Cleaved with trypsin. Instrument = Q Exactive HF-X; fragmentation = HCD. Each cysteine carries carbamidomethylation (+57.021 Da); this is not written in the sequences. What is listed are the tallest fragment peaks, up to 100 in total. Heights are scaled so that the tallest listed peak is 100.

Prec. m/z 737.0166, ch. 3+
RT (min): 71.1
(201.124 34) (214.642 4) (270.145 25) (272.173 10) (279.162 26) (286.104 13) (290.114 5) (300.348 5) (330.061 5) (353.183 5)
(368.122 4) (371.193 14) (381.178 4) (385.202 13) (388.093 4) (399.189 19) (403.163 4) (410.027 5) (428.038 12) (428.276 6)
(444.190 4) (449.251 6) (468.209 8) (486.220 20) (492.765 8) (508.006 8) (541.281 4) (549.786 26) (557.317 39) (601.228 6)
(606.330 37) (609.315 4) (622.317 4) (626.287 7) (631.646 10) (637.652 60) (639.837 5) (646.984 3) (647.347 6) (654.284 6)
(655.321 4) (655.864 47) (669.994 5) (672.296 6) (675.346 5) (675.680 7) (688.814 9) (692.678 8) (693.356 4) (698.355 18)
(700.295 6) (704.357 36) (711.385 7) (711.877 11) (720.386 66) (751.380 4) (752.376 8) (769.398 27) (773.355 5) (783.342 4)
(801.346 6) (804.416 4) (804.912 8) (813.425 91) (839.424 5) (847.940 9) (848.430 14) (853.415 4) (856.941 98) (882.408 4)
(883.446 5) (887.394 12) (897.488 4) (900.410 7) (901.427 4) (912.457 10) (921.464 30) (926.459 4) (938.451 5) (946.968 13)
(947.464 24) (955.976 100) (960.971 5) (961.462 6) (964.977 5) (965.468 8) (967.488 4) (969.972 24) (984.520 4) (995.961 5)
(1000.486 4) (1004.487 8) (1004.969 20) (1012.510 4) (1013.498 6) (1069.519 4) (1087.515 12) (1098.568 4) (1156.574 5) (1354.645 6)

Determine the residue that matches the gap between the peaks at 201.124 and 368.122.
They sit 166.998 apart, and that matches serine (S) with phosphorylation (residue mass 166.998).

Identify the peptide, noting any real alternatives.
- SLS(+79.97)ESWEVINSKPDERPR [0.98]

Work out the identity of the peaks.
955.976 y16-H3PO4++
856.941 y14++
813.425 y13++
720.386 y12++
655.864 y11++
557.317 y4+
606.330 y10++
704.357 prec-H3PO4+++
201.124 b2+
921.464 y15++
769.398 y6+
279.162 y4++
549.786 y9++
270.145 b3-H3PO4+
486.220 b5-H3PO4+
1004.969 y16++
399.189 b4-H3PO4+
848.430 y14-NH3++
385.202 y6++
711.877 y12-NH3++
272.173 y2+
912.457 y15-H2O++
847.940 y14-H2O++
492.765 y8++
804.912 y13-NH3++
752.376 y6-NH3+
900.410 b8-H3PO4+
711.385 y12-H2O++
449.251 y7++
647.347 y11-NH3++
428.276 y3+
801.346 b7-H3PO4+
672.296 b6-H3PO4+
1013.498 b9-H3PO4+
995.961 y16-H2O++
751.380 y6-H2O+
1098.568 y9+
368.122 b3+
804.416 y13-H2O++
1012.510 y17-H3PO4++
897.488 y7+
214.642 y3++
655.321 y5-NH3+
403.163 internal ESW
984.520 y8+